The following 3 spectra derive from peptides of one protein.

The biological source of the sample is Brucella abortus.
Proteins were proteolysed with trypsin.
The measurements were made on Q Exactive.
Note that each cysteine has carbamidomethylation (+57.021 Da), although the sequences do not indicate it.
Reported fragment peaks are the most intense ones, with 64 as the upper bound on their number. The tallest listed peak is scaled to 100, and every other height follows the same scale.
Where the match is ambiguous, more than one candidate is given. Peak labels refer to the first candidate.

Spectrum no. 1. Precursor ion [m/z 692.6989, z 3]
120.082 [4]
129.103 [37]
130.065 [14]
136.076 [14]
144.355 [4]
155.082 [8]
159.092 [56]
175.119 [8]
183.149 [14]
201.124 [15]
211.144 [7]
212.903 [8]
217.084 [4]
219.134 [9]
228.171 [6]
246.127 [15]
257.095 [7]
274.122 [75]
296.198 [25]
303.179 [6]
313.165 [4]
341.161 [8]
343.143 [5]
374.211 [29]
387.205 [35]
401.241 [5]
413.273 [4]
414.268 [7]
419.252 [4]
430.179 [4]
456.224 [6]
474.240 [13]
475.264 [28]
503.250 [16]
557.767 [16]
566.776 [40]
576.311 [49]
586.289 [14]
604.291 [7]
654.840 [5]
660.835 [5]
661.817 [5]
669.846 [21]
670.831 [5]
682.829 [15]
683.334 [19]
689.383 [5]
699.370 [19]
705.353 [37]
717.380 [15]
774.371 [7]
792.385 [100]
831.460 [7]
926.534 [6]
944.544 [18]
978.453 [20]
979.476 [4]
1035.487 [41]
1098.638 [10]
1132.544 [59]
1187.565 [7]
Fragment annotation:
* 792.39 = y8
* 1132.54 = y11
* 159.09 = immonium W
* 576.31 = y6
* 1035.49 = y10
* 566.78 = y11++
* 705.35 = y7
* 374.21 = y4
* 475.26 = y5
* 978.45 = y9
* 944.54 = b8
* 503.25 = internal PIYE
* 557.77 = y11-H2O++
* 717.38 = internal PIYETL
* 136.08 = immonium Y
* 155.08 = internal PG
* 341.16 = internal PGW
* 175.12 = y1
* 831.46 = b7
* 211.14 = b2-NH3
* 774.37 = y8-H2O
* 303.18 = y3
* 228.17 = b2
* 926.53 = b8-H2O
* 217.08 = internal SE
Potential peptides:
1. VKPIYETLPGWSETTAGAR [very high]

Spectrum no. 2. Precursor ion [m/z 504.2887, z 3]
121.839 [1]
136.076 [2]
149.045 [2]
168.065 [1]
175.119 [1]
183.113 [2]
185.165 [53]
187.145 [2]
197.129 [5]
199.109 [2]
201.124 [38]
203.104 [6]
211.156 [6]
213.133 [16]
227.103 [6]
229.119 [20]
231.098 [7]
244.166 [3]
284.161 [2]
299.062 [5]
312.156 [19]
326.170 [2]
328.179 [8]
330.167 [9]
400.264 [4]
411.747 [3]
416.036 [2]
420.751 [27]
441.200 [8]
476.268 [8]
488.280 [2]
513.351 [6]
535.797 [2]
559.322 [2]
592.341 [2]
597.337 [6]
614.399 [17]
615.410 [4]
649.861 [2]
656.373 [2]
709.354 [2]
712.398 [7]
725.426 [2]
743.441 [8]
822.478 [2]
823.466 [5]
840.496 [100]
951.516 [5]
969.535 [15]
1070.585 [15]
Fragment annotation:
* 840.50 = y7
* 185.17 = a2
* 201.12 = internal ID-CO
* 420.75 = y7++
* 229.12 = internal ID
* 312.16 = internal DLT-H2O
* 614.40 = y5
* 969.54 = y8
* 1070.59 = y9
* 330.17 = internal DLT
* 476.27 = y8-H2O++
* 743.44 = y6
* 231.10 = internal TE
* 227.10 = internal EP
* 203.10 = internal TE-CO
* 513.35 = y4
* 597.34 = internal PETLR
* 823.47 = y7-NH3
* 400.26 = y3
* 411.75 = y7-H2O++
* 244.17 = y2
* 199.11 = internal EP-CO
* 535.80 = y9++
* 592.34 = y10++
* 822.48 = y7-H2O
* 725.43 = y6-H2O
Potential peptides:
1. VIDLTEPETLRPK [very high]

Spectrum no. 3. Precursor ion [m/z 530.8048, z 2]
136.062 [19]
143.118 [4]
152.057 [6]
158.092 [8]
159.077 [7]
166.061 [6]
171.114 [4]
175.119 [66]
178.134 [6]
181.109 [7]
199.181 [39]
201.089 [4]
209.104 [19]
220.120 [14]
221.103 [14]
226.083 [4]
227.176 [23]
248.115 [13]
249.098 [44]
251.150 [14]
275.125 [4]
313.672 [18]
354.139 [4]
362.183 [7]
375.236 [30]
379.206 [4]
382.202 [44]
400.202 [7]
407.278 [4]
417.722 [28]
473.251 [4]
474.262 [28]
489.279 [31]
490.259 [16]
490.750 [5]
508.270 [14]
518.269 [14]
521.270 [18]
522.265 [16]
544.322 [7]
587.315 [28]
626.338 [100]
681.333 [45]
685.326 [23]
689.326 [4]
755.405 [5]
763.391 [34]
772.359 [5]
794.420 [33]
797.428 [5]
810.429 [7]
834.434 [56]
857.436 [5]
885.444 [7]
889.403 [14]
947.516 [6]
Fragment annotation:
* 626.34 = y5
* 175.12 = y1
* 834.43 = y7
* 382.20 = y6++
* 199.18 = a2
* 763.39 = y6
* 489.28 = y4
* 375.24 = y3
* 417.72 = y7++
* 474.26 = y8++
* 227.18 = b2
* 209.10 = internal AH
* 313.67 = y5++
* 158.09 = y1-NH3
* 181.11 = internal AH-CO
* 947.52 = y8
* 275.13 = internal HH
Potential peptides:
1. LLAHHNSLR [very high]

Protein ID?
Adenylosuccinate synthetase (purA, P0C115).

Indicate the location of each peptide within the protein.
VIDLTEPETLRPK (148-160), LLAHHNSLR (164-172), VKPIYETLPGWSETTAGAR (366-384).

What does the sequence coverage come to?
Coverage 10% (41/429 residues).